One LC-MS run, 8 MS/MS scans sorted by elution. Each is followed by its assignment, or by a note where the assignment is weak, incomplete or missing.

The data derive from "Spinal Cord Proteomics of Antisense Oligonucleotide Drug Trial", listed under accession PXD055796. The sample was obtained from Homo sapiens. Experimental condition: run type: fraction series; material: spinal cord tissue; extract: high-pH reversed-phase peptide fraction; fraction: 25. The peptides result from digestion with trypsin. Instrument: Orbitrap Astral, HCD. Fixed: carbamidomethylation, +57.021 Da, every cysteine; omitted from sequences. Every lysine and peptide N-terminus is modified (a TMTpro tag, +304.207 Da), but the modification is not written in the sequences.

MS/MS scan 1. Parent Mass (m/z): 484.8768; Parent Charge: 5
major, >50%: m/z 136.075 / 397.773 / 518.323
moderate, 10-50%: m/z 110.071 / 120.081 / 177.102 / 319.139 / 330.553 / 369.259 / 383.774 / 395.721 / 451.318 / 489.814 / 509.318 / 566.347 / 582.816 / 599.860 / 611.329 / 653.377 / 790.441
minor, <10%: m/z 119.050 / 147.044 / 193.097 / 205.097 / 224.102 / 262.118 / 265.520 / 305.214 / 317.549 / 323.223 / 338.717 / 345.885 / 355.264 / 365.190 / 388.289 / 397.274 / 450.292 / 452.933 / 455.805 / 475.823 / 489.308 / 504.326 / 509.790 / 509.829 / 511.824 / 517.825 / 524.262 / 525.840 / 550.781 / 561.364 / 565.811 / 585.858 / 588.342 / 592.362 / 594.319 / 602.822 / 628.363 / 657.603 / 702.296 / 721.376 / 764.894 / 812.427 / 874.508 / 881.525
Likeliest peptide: KGPSGYGFNLHSDK with an M+1 precursor, 99%
Intensity explained: 76%; Protein match: Na(+)/H(+) exchange regulatory cofactor NHE-RF1 (NHERF1, O14745); Neutral mass: 2419.348 Da (M+1 peak); Order not shown by the fragments: F8-L10
Annotation: 110.071 is immonium H | 120.081 is immonium F | 136.075 is immonium Y | 177.102 is internal-GF-CO | 205.097 is internal-GF | 262.118 is internal-FN | 305.214 is intact tag | 319.139 is internal-GFN | 365.190 is internal-NLH | 369.259 is b(1) 2+ | 395.721 is y(4) 2+ | 397.773 is b(2) 2+ | 451.318 is y(1) | 489.814 is b(4) 2+ | 509.318 is b(5)-H2O 2+ | 518.323 is b(5) 2+ | 566.347 is y(2) | 582.816 is y(7) 2+ | 599.860 is b(6) 2+ | 602.822 is y(8)-NH3 2+ | 611.329 is y(8) 2+ | 628.363 is b(7) 2+ | 653.377 is y(3) | 721.376 is y(10) 2+ | 764.894 is y(11) 2+ | 790.441 is y(4)

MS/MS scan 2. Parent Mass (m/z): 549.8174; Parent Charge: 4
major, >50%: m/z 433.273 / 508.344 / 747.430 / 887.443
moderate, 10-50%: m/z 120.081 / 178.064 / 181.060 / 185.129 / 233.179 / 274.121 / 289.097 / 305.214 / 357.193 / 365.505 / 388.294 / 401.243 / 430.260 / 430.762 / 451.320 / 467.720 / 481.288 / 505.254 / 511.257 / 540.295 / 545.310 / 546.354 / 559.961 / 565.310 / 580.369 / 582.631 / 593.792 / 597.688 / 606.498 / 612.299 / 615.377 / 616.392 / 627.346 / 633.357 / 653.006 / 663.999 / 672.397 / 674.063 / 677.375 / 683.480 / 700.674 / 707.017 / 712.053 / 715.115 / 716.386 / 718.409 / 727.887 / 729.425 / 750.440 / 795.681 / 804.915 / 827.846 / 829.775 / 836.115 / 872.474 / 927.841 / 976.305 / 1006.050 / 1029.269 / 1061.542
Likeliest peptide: QLSNLALLCQNQGK with an M+1 precursor, 90%
Intensity explained: 30%; Protein match: Kinesin light chain 2 (KLC2, Q9H0B6); Neutral mass: 2195.240 Da (M+1 peak); Order not shown by the fragments: S3-N4, L5-Q10, N11-Q12
Annotation: 305.214 is intact tag | 433.273 is b(1) | 451.320 is y(1) | 508.344 is y(2) | 511.257 is y(6)-NH3 2+ | 545.310 is p-NH3 4+ | 546.354 is b(2) | 615.377 is b(3)-H2O | 729.425 is b(4)-H2O | 747.430 is b(4) | 750.440 is y(4)

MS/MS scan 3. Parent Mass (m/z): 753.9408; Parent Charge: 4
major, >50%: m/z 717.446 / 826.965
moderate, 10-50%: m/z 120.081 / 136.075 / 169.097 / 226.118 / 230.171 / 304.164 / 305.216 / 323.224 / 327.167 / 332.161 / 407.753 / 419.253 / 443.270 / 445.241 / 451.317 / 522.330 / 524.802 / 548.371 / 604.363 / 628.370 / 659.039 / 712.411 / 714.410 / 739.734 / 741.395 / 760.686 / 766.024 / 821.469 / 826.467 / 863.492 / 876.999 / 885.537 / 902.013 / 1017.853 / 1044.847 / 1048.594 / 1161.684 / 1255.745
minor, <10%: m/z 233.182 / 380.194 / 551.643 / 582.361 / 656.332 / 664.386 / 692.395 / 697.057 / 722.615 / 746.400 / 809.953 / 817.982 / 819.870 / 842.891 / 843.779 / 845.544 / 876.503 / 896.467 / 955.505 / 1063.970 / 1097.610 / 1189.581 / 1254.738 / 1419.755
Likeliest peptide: LEGIPAYIVVPQTAPDCKK with an M+1 precursor, 99%
Intensity explained: 53%; Protein match: Serine racemase (SRR, Q9GZT4); Neutral mass: 3011.734 Da (M+1 peak); Order not shown by the fragments: L1-G3, P5-A6, P11-Q12, T13-A14, P15-D16, C17-K18
Annotation: 136.075 is immonium Y | 169.097 is internal-PA | 226.118 is internal-PQ | 305.216 is intact tag | 327.167 is internal-PQT | 332.161 is internal-PAY | 419.253 is y(5) 3+ | 445.241 is internal-IPAY | 451.317 is y(1) | 522.330 is y(3) 2+ | 551.643 is y(9) 3+ | 604.363 is b(3) | 628.370 is y(5) 2+ | 714.410 is y(7) 2+ | 717.446 is b(4) | 826.965 is y(9) 2+ | 876.503 is y(10) 2+ | 876.999 is y(10) 2+ isotope | 885.537 is b(6) | 1048.594 is b(7) | 1161.684 is b(8) | 1255.745 is y(5)

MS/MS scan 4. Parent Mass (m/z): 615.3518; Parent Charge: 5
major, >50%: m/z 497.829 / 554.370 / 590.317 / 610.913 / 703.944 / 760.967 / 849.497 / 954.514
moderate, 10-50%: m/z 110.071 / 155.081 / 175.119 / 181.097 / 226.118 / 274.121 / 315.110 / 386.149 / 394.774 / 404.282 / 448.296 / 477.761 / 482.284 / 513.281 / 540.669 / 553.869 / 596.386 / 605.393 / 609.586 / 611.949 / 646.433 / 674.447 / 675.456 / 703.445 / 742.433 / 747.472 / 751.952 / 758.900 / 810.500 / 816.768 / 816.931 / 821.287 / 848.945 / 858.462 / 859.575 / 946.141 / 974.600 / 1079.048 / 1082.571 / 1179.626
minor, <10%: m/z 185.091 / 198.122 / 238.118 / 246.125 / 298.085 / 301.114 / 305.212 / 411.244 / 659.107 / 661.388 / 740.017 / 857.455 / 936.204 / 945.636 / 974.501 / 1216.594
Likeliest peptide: KGTVLLADNVICPGAPDFLAHVR with an M+1 precursor, 99%
Intensity explained: 68%; Protein match: Catechol O-methyltransferase (COMT, P21964); Neutral mass: 3071.723 Da (M+1 peak); Order not shown by the fragments: K1-T3, I11-C12, F18-L19, H21-V22
Annotation: 110.071 is immonium H | 155.081 is internal-PG | 175.119 is y(1) | 226.118 is internal-PGA | 246.125 is internal-IC-CO | 274.121 is internal-IC | 301.114 is internal-ADN | 305.212 is intact tag | 315.110 is internal-CPG | 386.149 is internal-CPGA | 411.244 is y(3) | 448.296 is b(3) 2+ | 477.761 is y(8) 2+ | 482.284 is y(4) | 497.829 is b(4) 2+ | 513.281 is y(9) 2+ | 554.370 is b(5) 2+ | 590.317 is y(11) 2+ | 610.913 is b(6) 2+ | 646.433 is b(7) 2+ | 703.944 is b(8) 2+ | 742.433 is y(6) | 760.967 is b(9) 2+ | 810.500 is b(10) 2+ | 857.455 is y(7) | 858.462 is y(7) isotope | 954.514 is y(8) | 1082.571 is y(10) | 1179.626 is y(11)

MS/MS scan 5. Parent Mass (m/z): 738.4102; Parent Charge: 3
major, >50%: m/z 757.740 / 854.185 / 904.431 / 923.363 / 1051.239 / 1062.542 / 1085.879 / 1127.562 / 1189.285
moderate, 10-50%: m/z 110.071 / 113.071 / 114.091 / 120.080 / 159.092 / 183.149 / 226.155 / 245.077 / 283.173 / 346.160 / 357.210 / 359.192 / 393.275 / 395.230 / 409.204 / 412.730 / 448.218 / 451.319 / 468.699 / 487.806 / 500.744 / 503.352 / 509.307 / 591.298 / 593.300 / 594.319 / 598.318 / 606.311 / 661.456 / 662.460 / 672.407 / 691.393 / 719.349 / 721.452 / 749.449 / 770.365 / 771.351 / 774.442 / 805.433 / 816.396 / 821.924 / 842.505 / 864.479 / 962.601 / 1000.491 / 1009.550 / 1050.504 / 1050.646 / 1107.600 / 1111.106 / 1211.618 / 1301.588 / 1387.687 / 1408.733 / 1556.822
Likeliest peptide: YPLAPGVPLPSPQDLMGR with an M+1 precursor, 60%
Neutral mass: 2212.209 Da (M+1 peak)
Annotation: 346.160 is y(3)-NH3 | 500.744 is y(9) 2+ | 591.298 is y(5) | 719.349 is y(6) | 721.452 is a(4) | 749.449 is b(4) | 816.396 is y(7) | 1000.491 is y(9)

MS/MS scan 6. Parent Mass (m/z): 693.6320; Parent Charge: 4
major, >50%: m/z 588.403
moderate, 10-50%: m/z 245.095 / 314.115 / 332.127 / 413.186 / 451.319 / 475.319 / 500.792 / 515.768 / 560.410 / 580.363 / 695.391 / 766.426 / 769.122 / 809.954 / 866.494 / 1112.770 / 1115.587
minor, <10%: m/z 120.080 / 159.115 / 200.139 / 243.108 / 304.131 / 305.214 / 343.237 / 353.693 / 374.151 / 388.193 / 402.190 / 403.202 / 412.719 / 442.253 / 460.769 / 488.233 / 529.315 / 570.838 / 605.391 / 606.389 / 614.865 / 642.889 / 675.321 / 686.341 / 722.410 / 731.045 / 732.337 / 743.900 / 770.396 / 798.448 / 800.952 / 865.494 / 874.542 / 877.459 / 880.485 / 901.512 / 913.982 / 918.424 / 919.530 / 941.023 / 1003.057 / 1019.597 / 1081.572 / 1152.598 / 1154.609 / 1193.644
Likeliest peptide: LGIPM[+15.9949]SVLMGANIASEVADEK with an M+2 precursor, 90% or LGIP[+15.9949]MSVLMGANIASEVADEK with an M+2 precursor, 5%
Localization is not certain.
Intensity explained: 52%; Protein match: Glycerol-3-phosphate dehydrogenase [NAD(+)], cytoplasmic (GPD1, P21695); Neutral mass: 2770.499 Da (M+2 peak); Order not shown by the fragments: L1-G2, P4-S6, V7-I13, S15-E16
Annotation, taking the likeliest candidate: 243.108 is internal-GAN | 245.095 is internal-PM[+15.9949] | 305.214 is intact tag | 314.115 is internal-PM[+15.9949]S-H2O | 332.127 is internal-PM[+15.9949]S | 374.151 is internal-MGAN | 451.319 is y(1) | 475.319 is b(2) | 560.410 is a(3) | 580.363 is y(2) | 588.403 is b(3) | 675.321 is internal-PM[+15.9949]SVLM | 695.391 is y(3) | 766.426 is y(4) | 865.494 is y(5) | 866.494 is y(5) isotope | 901.512 is b(6)-H2O | 919.530 is b(6) | 1081.572 is y(7) | 1152.598 is y(8)

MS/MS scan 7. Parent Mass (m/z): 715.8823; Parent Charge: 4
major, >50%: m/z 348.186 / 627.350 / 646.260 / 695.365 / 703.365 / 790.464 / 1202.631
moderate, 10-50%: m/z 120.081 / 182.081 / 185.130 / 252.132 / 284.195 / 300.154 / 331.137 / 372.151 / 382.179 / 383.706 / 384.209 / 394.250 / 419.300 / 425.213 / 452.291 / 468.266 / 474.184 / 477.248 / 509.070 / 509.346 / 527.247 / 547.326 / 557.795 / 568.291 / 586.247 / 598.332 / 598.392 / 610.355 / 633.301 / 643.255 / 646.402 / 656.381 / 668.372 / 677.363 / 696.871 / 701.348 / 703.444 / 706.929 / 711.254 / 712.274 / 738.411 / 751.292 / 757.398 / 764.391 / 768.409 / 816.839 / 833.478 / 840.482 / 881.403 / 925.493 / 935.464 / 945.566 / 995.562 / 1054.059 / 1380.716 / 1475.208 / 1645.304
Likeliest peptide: none found
Neutral mass: 2859.500 Da

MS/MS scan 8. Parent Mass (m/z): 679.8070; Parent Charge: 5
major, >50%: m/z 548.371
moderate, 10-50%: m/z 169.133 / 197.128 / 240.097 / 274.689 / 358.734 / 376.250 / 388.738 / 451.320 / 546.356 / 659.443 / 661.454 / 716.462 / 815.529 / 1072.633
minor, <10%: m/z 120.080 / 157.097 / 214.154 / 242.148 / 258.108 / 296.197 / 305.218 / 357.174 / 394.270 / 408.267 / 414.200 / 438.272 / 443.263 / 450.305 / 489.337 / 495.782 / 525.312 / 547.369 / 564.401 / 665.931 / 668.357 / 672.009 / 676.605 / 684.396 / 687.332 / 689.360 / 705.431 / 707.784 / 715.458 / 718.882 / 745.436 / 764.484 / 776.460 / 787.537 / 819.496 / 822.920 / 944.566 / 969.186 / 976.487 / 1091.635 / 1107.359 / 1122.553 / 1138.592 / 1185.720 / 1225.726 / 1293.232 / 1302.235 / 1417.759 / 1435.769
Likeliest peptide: ALGLGVEQLPVVFEDVVLHQATILPK with an M+1 precursor, 99%
Intensity explained: 71%; Protein match: Fatty acid synthase (FASN, P49327); Neutral mass: 3393.999 Da (M+1 peak); Order not shown by the fragments: P10-E14, D15-I23
Annotation: 120.080 is immonium F | 157.097 is internal-GV | 169.133 is internal-PV-CO | 197.128 is internal-PV | 214.154 is internal-QL-CO | 240.097 is internal-EQ-H2O | 242.148 is internal-QL | 258.108 is internal-EQ | 274.689 is y(2) 2+ | 296.197 is internal-PVV | 357.174 is internal-VEQ | 376.250 is b(1) | 414.200 is internal-GVEQ | 438.272 is internal-QLPV | 443.263 is internal-PVVF | 451.320 is y(1) | 489.337 is b(2) | 546.356 is b(3) | 548.371 is y(2) | 659.443 is b(4) | 661.454 is y(3) | 687.332 is internal-PVVFED | 716.462 is b(5) | 787.537 is a(6) | 815.529 is b(6) | 819.496 is y(12) 2+ | 944.566 is b(7) | 1072.633 is b(8) | 1185.720 is b(9) | 1225.726 is y(19) 2+ | 1302.235 is b(22)-NH3 2+